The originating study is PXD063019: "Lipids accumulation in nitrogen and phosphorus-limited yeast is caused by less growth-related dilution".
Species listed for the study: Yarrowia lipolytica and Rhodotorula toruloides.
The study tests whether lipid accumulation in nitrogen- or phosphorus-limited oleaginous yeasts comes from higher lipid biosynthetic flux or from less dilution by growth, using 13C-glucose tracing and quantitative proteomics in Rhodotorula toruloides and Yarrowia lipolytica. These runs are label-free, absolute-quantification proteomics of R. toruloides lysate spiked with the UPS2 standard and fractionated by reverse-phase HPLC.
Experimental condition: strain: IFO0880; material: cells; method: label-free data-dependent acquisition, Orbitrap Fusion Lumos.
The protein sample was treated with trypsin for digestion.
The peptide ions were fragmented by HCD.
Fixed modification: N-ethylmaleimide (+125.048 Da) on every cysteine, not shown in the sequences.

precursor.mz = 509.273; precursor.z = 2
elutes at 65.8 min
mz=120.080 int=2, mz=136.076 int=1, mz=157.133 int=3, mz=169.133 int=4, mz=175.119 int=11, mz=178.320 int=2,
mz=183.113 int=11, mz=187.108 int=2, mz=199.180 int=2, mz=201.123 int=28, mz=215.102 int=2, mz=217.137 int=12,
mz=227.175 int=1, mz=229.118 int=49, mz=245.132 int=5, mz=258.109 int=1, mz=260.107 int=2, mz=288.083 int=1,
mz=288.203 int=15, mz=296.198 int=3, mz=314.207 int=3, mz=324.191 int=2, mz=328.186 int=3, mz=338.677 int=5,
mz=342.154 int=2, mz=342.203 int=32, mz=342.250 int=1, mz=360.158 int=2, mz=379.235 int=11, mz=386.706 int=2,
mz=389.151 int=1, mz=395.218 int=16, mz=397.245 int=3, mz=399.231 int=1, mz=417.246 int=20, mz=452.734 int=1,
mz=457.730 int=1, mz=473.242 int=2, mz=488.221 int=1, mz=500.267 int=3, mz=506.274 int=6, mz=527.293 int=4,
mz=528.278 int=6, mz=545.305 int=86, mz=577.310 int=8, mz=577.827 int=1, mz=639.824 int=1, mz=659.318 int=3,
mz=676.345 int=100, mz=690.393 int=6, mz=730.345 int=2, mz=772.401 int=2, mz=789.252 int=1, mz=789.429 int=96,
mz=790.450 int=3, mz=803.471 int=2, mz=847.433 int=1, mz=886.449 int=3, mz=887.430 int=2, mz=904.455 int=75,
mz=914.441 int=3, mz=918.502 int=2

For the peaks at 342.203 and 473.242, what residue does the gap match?
The match is methionine (M): gap 131.039, residue mass 131.040.

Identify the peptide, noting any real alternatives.
  LDLMQELR (0.99)

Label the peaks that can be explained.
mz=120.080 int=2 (none), mz=136.076 int=1 (none), mz=157.133 int=3 (none), mz=169.133 int=4 (none), mz=175.119 int=11 (y1), mz=178.320 int=2 (none),
mz=183.113 int=11 (none), mz=187.108 int=2 (none), mz=199.180 int=2 (none), mz=201.123 int=28 (a2), mz=215.102 int=2 (none), mz=217.137 int=12 (internal LM-CO),
mz=227.175 int=1 (none), mz=229.118 int=49 (b2), mz=245.132 int=5 (internal LM), mz=258.109 int=1 (internal QE), mz=260.107 int=2 (internal MQ), mz=288.083 int=1 (none),
mz=288.203 int=15 (y2), mz=296.198 int=3 (none), mz=314.207 int=3 (a3), mz=324.191 int=2 (b3-H2O), mz=328.186 int=3 (none), mz=338.677 int=5 (y5 2+),
mz=342.154 int=2 (none), mz=342.203 int=32 (b3), mz=342.250 int=1 (none), mz=360.158 int=2 (internal DLM), mz=379.235 int=11 (none), mz=386.706 int=2 (y6-NH3 2+),
mz=389.151 int=1 (internal MQE), mz=395.218 int=16 (y6 2+), mz=397.245 int=3 (none), mz=399.231 int=1 (y3-H2O), mz=417.246 int=20 (y3), mz=452.734 int=1 (y7 2+),
mz=457.730 int=1 (none), mz=473.242 int=2 (b4), mz=488.221 int=1 (internal DLMQ), mz=500.267 int=3 (parent-H2O 2+), mz=506.274 int=6 (none), mz=527.293 int=4 (y4-H2O),
mz=528.278 int=6 (y4-NH3), mz=545.305 int=86 (y4), mz=577.310 int=8 (none), mz=577.827 int=1 (none), mz=639.824 int=1 (none), mz=659.318 int=3 (y5-NH3),
mz=676.345 int=100 (y5), mz=690.393 int=6 (none), mz=730.345 int=2 (b6), mz=772.401 int=2 (y6-NH3), mz=789.252 int=1 (none), mz=789.429 int=96 (y6),
mz=790.450 int=3 (none), mz=803.471 int=2 (none), mz=847.433 int=1 (none), mz=886.449 int=3 (y7-H2O), mz=887.430 int=2 (y7-NH3), mz=904.455 int=75 (y7),
mz=914.441 int=3 (none), mz=918.502 int=2 (none)

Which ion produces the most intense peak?
Peak at m/z 676.345, assigned y5: the last 5 residues (MQELR), charge 1+.

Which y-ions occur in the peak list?
y1, y2, y3, y4, y5, y6 and y7.